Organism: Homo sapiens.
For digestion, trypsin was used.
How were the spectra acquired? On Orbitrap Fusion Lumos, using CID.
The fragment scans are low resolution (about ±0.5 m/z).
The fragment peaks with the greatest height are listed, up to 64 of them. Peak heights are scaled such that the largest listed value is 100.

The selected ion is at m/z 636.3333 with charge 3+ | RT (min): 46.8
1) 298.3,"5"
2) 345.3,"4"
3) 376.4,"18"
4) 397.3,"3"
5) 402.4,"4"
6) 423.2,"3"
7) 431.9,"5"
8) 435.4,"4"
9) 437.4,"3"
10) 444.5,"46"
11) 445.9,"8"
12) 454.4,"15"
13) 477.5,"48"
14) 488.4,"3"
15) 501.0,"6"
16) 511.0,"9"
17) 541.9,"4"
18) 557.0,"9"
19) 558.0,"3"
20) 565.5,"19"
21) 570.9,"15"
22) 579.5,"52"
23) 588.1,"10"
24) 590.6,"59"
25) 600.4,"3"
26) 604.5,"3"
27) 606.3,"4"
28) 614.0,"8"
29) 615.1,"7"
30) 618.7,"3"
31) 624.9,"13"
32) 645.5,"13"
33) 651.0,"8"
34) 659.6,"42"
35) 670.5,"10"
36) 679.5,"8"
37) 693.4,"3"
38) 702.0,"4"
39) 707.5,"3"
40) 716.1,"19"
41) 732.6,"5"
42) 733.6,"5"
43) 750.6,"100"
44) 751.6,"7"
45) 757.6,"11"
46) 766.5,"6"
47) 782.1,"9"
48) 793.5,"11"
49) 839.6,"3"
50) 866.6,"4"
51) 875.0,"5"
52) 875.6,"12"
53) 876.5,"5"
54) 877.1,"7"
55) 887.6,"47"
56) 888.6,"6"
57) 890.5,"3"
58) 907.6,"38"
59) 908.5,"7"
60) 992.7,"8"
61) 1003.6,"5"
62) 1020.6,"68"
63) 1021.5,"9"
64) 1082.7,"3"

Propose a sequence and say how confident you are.
(+229.16)-DGYNNNIHC(+57.02)LTK(+229.16)
Assignment confidence: 0.99
Alternatives: nothing close

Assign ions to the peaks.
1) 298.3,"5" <none>
2) 345.3,"4" <b1>
3) 376.4,"18" <y1>
4) 397.3,"3" <none>
5) 402.4,"4" <b2>
6) 423.2,"3" <none>
7) 431.9,"5" <none>
8) 435.4,"4" <none>
9) 437.4,"3" <none>
10) 444.5,"46" <y5^2>
11) 445.9,"8" <none>
12) 454.4,"15" <b6^2>
13) 477.5,"48" <y2>
14) 488.4,"3" <none>
15) 501.0,"6" <y6^2>
16) 511.0,"9" <b7^2>
17) 541.9,"4" <none>
18) 557.0,"9" <none>
19) 558.0,"3" <none>
20) 565.5,"19" <b3>
21) 570.9,"15" <none>
22) 579.5,"52" <b8^2>
23) 588.1,"10" <none>
24) 590.6,"59" <y3>
25) 600.4,"3" <none>
26) 604.5,"3" <none>
27) 606.3,"4" <none>
28) 614.0,"8" <none>
29) 615.1,"7" <none>
30) 618.7,"3" <none>
31) 624.9,"13" <none>
32) 645.5,"13" <none>
33) 651.0,"8" <none>
34) 659.6,"42" <b9^2>
35) 670.5,"10" <none>
36) 679.5,"8" <b4>
37) 693.4,"3" <none>
38) 702.0,"4" <none>
39) 707.5,"3" <none>
40) 716.1,"19" <b10^2>
41) 732.6,"5" <y4-H2O>
42) 733.6,"5" <y4-NH3>
43) 750.6,"100" <y4>
44) 751.6,"7" <y4 iso1>
45) 757.6,"11" <b11-H2O^2>
46) 766.5,"6" <b11^2>
47) 782.1,"9" <y11^2>
48) 793.5,"11" <b5>
49) 839.6,"3" <none>
50) 866.6,"4" <none>
51) 875.0,"5" <none>
52) 875.6,"12" <none>
53) 876.5,"5" <none>
54) 877.1,"7" <none>
55) 887.6,"47" <y5>
56) 888.6,"6" <y5 iso1>
57) 890.5,"3" <b6-NH3>
58) 907.6,"38" <b6>
59) 908.5,"7" <b6 iso1>
60) 992.7,"8" <none>
61) 1003.6,"5" <b7-NH3>
62) 1020.6,"68" <b7>
63) 1021.5,"9" <b7 iso1>
64) 1082.7,"3" <none>

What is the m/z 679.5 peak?
That peak, m/z 679.5, is b4: the first 4 residues (DGYN), charge 1+.